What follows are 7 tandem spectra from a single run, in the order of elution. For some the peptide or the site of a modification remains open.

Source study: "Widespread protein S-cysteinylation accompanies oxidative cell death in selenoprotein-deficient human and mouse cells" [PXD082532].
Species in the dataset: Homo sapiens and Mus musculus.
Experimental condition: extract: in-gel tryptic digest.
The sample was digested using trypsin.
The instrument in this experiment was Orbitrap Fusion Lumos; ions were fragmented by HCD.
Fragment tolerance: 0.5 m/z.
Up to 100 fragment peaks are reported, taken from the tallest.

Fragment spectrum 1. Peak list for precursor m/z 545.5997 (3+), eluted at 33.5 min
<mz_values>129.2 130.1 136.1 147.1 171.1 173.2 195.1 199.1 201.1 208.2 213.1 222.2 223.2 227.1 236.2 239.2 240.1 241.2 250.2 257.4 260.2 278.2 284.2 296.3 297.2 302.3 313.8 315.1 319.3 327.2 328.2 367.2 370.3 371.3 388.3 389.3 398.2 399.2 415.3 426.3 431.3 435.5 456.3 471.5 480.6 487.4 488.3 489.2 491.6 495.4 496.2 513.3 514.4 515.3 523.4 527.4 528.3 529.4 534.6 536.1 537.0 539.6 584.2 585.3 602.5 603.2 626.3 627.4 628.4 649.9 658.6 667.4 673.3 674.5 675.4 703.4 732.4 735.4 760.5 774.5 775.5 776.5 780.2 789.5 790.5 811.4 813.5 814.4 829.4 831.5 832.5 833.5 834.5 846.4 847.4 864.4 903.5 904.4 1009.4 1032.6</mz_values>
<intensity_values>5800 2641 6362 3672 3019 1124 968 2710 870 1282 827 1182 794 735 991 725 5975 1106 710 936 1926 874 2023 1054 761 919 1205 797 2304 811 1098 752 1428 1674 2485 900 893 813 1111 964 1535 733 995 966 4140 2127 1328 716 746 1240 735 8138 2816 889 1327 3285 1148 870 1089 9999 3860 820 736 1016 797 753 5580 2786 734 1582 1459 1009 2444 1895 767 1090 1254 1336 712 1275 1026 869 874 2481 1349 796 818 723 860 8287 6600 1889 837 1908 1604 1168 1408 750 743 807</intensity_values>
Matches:
- (+26)-M(ox)KETAENYLGHTAK, probability 0.90
Order not fixed by the main ion series: M1-K2, E3-A5, T12-A13
Ion assignments: y5 at 513.3, imm. Y at 136.1, y1-H2O at 129.2, y6 at 626.3, y1 at 147.1, y5+i at 514.4, y6+i at 627.4, y7 at 789.5, y3 at 319.3, b2-H2O at 284.2, b7 at 846.4, y8 at 903.5, y7+i at 790.5, b6 at 732.4, b5-H2O at 585.3, y12^2 at 667.4, y4 at 456.3, y2-NH3 at 201.1, y9 at 1032.6, y8+i at 904.4, b8 at 1009.4

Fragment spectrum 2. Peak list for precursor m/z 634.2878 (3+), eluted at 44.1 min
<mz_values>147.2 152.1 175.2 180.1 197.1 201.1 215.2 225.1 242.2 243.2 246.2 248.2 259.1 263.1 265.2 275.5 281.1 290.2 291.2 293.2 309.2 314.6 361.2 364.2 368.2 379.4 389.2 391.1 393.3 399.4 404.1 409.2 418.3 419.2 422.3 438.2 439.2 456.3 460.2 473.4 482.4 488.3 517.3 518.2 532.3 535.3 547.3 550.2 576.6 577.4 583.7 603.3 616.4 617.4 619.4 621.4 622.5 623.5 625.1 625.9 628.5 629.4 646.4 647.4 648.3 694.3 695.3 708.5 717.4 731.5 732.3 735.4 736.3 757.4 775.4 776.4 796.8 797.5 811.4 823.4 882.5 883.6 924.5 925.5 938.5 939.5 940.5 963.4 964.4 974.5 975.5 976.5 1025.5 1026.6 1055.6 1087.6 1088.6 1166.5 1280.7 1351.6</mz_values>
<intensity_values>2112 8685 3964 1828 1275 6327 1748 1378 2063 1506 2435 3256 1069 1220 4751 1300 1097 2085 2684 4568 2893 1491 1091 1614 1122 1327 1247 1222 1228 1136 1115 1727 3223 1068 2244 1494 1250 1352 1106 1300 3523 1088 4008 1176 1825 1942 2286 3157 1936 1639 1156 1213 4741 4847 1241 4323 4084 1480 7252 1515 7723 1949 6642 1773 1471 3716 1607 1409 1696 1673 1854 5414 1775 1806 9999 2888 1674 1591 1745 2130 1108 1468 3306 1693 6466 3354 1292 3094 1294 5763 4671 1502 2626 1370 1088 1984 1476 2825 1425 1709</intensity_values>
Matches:
- (ac)-HELQANC(nem)YEEVKDR, probability 0.85
Elemental formula: C80H121N23O29S
Order not fixed by the main ion series: none
Ion assignments: y6 at 775.4, a1 at 152.1, y5 at 646.4, y7 at 938.5, b6 at 735.4, b5 at 621.4, y4 at 517.3, y1 at 175.2, b7^2 at 482.4, y7+i at 939.5, y3 at 418.3, b4 at 550.2, b7 at 963.4, b2 at 309.2, y6+i at 776.4, y8 at 1166.5, b2-H2O at 291.2, b3 at 422.3, y2 at 290.2, b1 at 180.1, b4-H2O at 532.3, y6-H2O at 757.4, b6+i at 736.3, y5+i at 647.4, y10 at 1351.6, b6-H2O at 717.4, y9 at 1280.7, b7-H2O^2 at 473.4, b7+i at 964.4, b9-H2O^2 at 619.4, b5-H2O at 603.3, y4+i at 518.2, y8^2 at 583.7, b6^2 at 368.2, a2 at 281.1, y4^2 at 259.1, y3+i at 419.2

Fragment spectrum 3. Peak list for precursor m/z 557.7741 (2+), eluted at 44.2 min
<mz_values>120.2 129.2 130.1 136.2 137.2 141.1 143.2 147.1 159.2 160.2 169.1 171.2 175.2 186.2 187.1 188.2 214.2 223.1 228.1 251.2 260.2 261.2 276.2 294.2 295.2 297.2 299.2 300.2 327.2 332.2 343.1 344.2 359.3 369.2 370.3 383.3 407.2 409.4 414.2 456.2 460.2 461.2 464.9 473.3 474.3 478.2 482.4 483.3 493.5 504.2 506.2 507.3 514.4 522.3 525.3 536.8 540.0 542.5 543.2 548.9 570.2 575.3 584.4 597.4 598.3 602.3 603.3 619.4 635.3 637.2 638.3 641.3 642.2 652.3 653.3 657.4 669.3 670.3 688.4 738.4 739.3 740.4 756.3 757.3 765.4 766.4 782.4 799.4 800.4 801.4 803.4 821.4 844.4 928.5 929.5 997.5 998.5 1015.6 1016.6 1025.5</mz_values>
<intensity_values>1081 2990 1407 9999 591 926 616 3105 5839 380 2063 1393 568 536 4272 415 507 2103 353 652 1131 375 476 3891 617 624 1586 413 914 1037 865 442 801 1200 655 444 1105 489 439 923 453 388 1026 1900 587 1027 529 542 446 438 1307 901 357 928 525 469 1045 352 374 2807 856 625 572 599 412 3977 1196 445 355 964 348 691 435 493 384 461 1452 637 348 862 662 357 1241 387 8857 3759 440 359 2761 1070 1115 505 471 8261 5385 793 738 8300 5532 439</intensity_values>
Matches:
- (ac)-SGKYDLDFK, probability 0.70
Ion assignments: imm. Y at 136.2, y7 at 928.5, a2 at 159.2, y7+i at 929.5, b2 at 187.1, y2 at 294.2, y1 at 147.1, y1-H2O at 129.2, precursor-H2O^2 at 548.9, y6 at 800.4, b2-H2O at 169.1, b7-H2O at 803.4, imm. F at 120.2, y6+i at 801.4, b4 at 478.2, y7^2 at 464.9, y5 at 637.2, y4 at 522.3, b5-H2O at 575.3, b3-H2O at 297.2, b7 at 821.4, y3 at 409.4, y2-H2O at 276.2, b4-H2O at 460.2, y5-H2O at 619.4, y6-H2O at 782.4, y5+i at 638.3, b6-H2O at 688.4

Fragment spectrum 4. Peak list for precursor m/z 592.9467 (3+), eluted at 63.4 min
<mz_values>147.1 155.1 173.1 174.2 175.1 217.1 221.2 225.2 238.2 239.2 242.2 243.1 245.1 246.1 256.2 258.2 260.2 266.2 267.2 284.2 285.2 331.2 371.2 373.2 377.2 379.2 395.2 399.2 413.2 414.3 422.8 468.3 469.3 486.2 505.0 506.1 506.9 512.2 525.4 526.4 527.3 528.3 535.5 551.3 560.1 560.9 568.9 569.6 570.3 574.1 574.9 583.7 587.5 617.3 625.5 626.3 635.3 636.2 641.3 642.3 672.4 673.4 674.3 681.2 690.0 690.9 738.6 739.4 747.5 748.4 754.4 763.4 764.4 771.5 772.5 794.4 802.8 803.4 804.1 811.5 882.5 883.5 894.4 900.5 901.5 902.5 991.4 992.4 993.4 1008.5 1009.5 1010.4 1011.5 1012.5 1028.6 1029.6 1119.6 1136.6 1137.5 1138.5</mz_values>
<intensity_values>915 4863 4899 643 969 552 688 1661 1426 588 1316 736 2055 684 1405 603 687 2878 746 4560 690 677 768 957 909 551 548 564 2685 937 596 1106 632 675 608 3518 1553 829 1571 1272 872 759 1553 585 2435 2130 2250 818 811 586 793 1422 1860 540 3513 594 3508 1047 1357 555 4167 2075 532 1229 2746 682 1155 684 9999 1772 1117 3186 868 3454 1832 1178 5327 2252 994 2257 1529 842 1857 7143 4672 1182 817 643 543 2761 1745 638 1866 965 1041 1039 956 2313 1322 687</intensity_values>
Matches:
- (ac)-LQDEIQNMKEEMAR, probability 0.65
Ion assignments: y12^2 at 747.5, b2 at 284.2, y4 at 506.1, y10^2 at 625.5, y5 at 635.3, y6 at 763.4, b2-H2O at 266.2, y8 at 1008.5, y11^2 at 690.0, y9 at 1136.6, y13^2 at 811.5, y9^2 at 568.9, y7 at 894.4, y8+i at 1009.5, a2 at 256.2, b5 at 641.3, y9+i at 1137.5, y5+i at 636.2, y1 at 175.1, y3 at 377.2, y6+i at 764.4, y8-NH3 at 991.4, a3 at 371.2, b4 at 528.3, y8-NH3+i at 992.4, y8^2 at 505.0, b3 at 399.2, b5+i at 642.3, y5-H2O at 617.3

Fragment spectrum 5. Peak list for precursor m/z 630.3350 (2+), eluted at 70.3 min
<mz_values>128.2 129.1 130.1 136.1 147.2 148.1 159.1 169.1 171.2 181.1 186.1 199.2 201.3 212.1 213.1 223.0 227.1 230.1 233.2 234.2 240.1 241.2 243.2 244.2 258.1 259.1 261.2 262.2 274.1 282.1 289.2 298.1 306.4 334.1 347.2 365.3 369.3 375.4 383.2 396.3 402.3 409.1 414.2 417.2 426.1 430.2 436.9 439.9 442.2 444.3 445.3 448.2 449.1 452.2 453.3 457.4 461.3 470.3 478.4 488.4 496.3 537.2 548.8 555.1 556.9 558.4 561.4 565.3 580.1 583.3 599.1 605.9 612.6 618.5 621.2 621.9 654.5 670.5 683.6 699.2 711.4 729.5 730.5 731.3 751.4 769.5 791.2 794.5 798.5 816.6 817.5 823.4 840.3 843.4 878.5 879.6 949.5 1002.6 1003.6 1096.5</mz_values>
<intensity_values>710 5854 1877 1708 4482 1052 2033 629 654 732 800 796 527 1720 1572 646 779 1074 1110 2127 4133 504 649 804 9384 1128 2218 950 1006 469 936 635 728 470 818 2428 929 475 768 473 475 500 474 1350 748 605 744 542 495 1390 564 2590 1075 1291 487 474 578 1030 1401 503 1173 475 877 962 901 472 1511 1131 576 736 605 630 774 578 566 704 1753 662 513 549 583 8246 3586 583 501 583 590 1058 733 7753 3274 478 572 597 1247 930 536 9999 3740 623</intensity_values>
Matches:
- (ac)-SQWSPALTISK, probability 0.80
Ion assignments: y9 at 1002.6, b2 at 258.1, y7 at 729.5, y8 at 816.6, y1-H2O at 129.1, y1 at 147.2, b2-H2O at 240.1, y9+i at 1003.6, y7+i at 730.5, y8+i at 817.5, y4 at 448.2, y7^2 at 365.3, y2 at 234.2, imm. W at 159.1, y5 at 561.4, b3 at 444.3, y4+i at 449.1, a2 at 230.1, b7-H2O at 794.5, y3 at 347.2, b3-H2O at 426.1, y8-H2O at 798.5, b10-NH3 at 1096.5, y4-H2O at 430.2, b3+i at 445.3

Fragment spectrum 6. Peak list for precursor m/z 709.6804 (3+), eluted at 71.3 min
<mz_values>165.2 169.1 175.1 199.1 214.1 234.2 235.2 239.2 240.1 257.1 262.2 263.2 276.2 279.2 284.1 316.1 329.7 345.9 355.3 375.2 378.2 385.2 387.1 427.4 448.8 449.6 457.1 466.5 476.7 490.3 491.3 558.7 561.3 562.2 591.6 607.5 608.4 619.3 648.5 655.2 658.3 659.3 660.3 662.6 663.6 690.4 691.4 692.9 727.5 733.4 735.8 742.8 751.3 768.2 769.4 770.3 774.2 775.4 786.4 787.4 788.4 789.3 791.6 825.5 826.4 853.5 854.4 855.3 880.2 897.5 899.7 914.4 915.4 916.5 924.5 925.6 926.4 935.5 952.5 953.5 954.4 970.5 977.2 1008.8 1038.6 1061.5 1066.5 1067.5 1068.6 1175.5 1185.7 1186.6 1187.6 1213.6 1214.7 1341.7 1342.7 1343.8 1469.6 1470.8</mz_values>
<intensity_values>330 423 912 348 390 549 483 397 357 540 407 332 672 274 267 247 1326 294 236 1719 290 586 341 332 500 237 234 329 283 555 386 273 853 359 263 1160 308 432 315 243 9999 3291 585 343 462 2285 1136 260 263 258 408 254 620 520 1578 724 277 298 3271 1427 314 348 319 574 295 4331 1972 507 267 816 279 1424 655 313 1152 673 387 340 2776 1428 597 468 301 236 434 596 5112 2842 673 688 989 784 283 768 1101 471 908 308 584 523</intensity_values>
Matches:
- (ac)-RSLGYAYVNFQQPADAER, probability 0.60
Ion assignments: y6 at 658.3, b9 at 1066.5, b7 at 853.5, y6+i at 659.3, y7 at 786.4, b9+i at 1067.5, b8 at 952.5, b6 at 690.4, b7+i at 854.4, y3 at 375.2, y7-NH3 at 769.4, b8+i at 953.5, y7+i at 787.4, y8 at 914.4, y6^2 at 329.7, b10^2 at 607.5, a8 at 924.5, b6+i at 691.4, y1 at 175.1, y5 at 561.3, y8-NH3 at 897.5, b10 at 1213.6, y7-NH3+i at 770.3, y10 at 1175.5, y8+i at 915.4, y9 at 1061.5, y4 at 490.3, b11 at 1341.7, b5 at 619.3, y5+i at 562.2, b1 at 199.1, b8-NH3 at 935.5

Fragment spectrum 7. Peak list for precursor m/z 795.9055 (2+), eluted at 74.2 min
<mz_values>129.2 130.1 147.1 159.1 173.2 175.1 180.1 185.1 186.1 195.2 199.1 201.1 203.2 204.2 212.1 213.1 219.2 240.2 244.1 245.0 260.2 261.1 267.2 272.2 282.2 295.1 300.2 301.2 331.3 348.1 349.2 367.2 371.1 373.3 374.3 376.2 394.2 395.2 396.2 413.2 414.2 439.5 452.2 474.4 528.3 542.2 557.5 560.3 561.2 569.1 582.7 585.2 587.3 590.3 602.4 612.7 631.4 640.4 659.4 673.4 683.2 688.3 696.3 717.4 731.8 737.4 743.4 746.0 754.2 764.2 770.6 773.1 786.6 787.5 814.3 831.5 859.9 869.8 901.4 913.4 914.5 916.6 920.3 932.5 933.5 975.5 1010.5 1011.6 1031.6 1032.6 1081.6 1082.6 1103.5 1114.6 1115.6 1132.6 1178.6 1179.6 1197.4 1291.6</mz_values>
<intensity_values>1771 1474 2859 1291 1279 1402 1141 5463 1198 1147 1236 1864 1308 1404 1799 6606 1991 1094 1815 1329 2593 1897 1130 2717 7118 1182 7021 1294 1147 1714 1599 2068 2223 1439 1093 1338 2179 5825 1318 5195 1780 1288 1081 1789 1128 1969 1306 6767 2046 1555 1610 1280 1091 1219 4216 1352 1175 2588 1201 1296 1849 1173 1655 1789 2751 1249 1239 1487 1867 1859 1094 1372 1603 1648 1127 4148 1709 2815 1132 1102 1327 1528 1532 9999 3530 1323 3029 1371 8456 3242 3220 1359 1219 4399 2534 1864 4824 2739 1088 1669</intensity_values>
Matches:
- (+26)-DASLM(ox)VTNDGATILK, probability 0.85
Order not fixed by the main ion series: D1-A2, G10-A11
Ion assignments: y9 at 932.5, y10 at 1031.6, b3-H2O at 282.2, b3 at 300.2, b5 at 560.3, b2 at 213.1, b4-H2O at 395.2, a2 at 185.1, b4 at 413.2, y11 at 1178.6, y6 at 602.4, y8 at 831.5, y9+i at 933.5, y10+i at 1032.6, y1 at 147.1, y11+i at 1179.6, a3 at 272.2, y2 at 260.2, b5+i at 561.2, b5-H2O at 542.2, y4 at 474.4, y7 at 717.4, b4+i at 414.2, y1-H2O at 129.2, y12 at 1291.6, y3 at 373.3, b4-H2O+i at 396.2, b6 at 659.4, a6 at 631.4